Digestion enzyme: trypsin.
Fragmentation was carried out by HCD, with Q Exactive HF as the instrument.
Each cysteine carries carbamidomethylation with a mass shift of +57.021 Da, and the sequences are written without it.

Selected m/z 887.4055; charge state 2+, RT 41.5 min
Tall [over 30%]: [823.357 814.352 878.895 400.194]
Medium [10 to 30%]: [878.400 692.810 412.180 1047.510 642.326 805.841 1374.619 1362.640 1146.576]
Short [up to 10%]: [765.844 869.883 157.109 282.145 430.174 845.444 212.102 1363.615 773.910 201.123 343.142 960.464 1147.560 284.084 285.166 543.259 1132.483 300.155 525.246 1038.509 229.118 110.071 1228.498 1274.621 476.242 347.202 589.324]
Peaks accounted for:
mz,ion
412.180,y4
1132.483,y10
1374.619,y12
285.166,b2
400.194,b3
642.326,b5
1362.640,b11
814.352,b14++
805.841,b14-NH3++
878.400,p-H2O++
878.895,p-NH3++
201.123,internal DI-CO
229.118,internal DI
Putative peptide: RQDIESNLQYDAGDK with a sodium ion in place of a proton (+21.982 Da); the site is not settled
Reliability: low, 40%
Not ruled out: none found
Observed mass: 1772.796 Da